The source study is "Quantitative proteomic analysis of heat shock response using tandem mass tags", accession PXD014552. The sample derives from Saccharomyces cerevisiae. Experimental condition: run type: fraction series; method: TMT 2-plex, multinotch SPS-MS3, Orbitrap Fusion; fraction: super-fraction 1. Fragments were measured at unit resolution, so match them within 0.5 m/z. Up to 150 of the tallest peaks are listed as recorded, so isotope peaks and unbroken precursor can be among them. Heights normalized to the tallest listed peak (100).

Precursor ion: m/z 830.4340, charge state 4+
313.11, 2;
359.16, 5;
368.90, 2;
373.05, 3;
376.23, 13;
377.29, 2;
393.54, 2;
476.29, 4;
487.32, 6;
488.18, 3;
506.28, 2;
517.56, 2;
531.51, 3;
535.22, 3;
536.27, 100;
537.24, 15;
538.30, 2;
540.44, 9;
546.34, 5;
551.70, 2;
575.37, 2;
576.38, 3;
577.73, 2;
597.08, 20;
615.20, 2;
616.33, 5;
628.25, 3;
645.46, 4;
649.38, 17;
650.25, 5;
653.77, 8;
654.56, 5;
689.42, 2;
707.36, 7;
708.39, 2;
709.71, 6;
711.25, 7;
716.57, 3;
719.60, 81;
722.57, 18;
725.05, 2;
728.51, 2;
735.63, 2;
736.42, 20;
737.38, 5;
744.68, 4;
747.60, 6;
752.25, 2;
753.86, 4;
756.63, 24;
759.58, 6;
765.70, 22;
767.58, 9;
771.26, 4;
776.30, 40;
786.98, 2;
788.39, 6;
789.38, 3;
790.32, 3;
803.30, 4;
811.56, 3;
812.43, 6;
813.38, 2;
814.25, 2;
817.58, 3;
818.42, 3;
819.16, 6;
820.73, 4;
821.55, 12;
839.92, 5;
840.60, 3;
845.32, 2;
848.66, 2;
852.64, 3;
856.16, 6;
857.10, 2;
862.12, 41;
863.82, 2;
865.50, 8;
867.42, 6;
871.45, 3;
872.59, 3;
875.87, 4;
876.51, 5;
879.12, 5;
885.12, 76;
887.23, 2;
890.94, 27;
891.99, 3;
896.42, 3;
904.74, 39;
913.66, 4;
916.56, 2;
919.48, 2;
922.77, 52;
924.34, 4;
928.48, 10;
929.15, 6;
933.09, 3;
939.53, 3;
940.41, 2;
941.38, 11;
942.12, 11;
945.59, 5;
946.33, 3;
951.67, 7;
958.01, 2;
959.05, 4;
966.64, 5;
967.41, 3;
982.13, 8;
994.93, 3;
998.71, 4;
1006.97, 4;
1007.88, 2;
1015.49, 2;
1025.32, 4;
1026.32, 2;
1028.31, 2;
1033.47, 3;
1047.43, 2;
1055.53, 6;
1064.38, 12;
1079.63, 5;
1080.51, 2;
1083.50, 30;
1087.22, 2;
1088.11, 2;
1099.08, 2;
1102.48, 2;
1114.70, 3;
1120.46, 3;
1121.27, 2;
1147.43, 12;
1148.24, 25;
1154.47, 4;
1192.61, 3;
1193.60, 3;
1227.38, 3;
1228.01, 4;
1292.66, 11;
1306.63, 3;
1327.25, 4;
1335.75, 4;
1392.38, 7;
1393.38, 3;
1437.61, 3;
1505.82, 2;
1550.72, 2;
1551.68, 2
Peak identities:
- 376.23: y1 +K(tmt)
- 536.27: y2 +C(cam)
- 649.38: y3 +L
- 736.42: y4 +S
- 865.50: y5 +E
- 1154.47: y7 +EC(cam)
- 756.63: y8²⁺ +K(tmt)
- 885.12: y10²⁺ +QE
- 941.38: y11²⁺ +L
- 1064.38: y13²⁺ +NM
- 506.28: b2 +(tmt)-IY
- 707.36: b4 +NS
- 1079.63: b7 +PFQ
- 540.44: b7²⁺
- 1192.61: b8 +L
- 597.08: b8²⁺
- 653.77: b9²⁺ +N
- 719.60: b10²⁺ +M
- 1550.72: b11 +L
- 776.30: b11²⁺
- 904.74: b13²⁺ +QE
- 1083.50: b14²⁺ +K(tmt)
- 1147.43: b15²⁺ +E
- 377.29: y1 isotope
- 537.24: y2 isotope
- 650.25: y3 isotope
- 708.39: b4 isotope
- 737.38: y4 isotope
- 1080.51: b7 isotope
- 1551.68: b11 isotope
Top candidate: (tmt)-IYNSPFQLNMLQEK(tmt)EC(cam)ESLC(cam)K(tmt)
Reliability: 99%
Modified residues: a TMT 6/10/11-plex tag on the N-terminus, a TMT 6/10/11-plex tag on K14, carbamidomethylation on C16, carbamidomethylation on C20 and a TMT 6/10/11-plex tag on K21; Molecular formula: C137[13C]12H239N32[15N]3O43S3; Precursor mass error: +0.1 ppm; Explained intensity: 48%; Bond coverage: 15 of 20; Protein match: Transmembrane 9 superfamily member 1 (EMP70, P32802); Protein's organism: Saccharomyces cerevisiae